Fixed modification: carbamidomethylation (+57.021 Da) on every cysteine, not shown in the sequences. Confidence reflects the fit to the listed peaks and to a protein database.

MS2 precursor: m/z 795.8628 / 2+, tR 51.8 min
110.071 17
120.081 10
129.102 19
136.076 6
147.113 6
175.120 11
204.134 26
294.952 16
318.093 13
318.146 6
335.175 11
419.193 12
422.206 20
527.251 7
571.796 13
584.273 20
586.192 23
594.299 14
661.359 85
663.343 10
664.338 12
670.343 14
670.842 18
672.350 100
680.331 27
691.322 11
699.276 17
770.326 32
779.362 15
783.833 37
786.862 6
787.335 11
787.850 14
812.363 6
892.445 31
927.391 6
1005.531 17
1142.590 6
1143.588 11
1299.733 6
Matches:
* N(+0.98)SDMHLLDLESMGK (99%)
Modified residues: deamidation on N1; Formula: C65H107N17O25S2; Cleavages seen: 10 of 13; Taxon: Homo sapiens; Precursor neutral mass: 1589.711 Da; Order not shown by the fragments: N1-D3, L9-E10
Fragment annotation:
- imm H, 110.071
- y1-18, 129.102
- y1, 147.113
- y2, 204.134
- b3, 318.093
- y3-17, 318.146
- y3, 335.175
- y4, 422.206
- y10^2+, 571.796
- b5, 586.192
- y6, 664.338
- b6, 699.276
- y7, 779.362
- prec-18^2+, 786.862
- b7, 812.363
- y8, 892.445
- b8, 927.391
- y9, 1005.531
- y10, 1142.590

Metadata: Biological source: Homo sapiens. The proteins had been digested by trypsin. The data were collected using HCD fragmentation.